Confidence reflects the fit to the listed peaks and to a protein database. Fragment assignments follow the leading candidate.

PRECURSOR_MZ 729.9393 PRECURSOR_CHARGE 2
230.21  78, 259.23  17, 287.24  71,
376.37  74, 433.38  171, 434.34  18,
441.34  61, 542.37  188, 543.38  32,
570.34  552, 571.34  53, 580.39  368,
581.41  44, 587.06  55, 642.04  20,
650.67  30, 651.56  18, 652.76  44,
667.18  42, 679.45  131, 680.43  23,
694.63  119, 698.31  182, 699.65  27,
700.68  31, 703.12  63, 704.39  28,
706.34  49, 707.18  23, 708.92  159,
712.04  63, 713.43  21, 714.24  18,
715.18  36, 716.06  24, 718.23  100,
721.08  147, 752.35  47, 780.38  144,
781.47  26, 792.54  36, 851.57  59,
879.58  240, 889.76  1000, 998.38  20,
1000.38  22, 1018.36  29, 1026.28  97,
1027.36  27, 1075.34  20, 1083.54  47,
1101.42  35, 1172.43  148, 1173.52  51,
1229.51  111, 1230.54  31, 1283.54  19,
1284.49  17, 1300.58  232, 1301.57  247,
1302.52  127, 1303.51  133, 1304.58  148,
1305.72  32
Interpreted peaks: a1 = 259.23, b1 = 287.24, y1 = 376.37, y2 = 433.38, y2 13C = 434.34, b3 = 441.34, a4 = 542.37, b4 = 570.34, b4 13C = 571.34, y3 = 580.39, y3 13C = 581.41, y9++ = 587.06, y4 = 679.45, y4 13C = 680.43, precursor-H2O++ = 721.08, b6 = 780.38, b6 13C = 781.47, y5 = 792.54, a7 = 851.57, b7 = 879.58, y6 = 889.76, b9 = 1083.54, y9 = 1172.43, y9 13C = 1173.52
Proposed peptide: (+229.16)-GPGEPLVFGK(+229.16)
Match probability: 99%
Could also be: none
Mods: a TMT 6/10/11-plex tag on the N-terminus and a TMT 6/10/11-plex tag on K10
Molecular formula: C63[13C]8H113N13[15N]2O17
Error: -0.5 ppm
Share of listed intensity explained: 59%
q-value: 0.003
Precursor neutral mass: 1457.864 Da
Peptide ends: one end was not made by the enzyme

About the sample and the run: The specimen is from Homo sapiens. The digestion used trypsin. The measurements used Orbitrap Fusion as the mass spectrometer and CID for fragmentation. The fragment scans are low resolution (about ±0.5 m/z).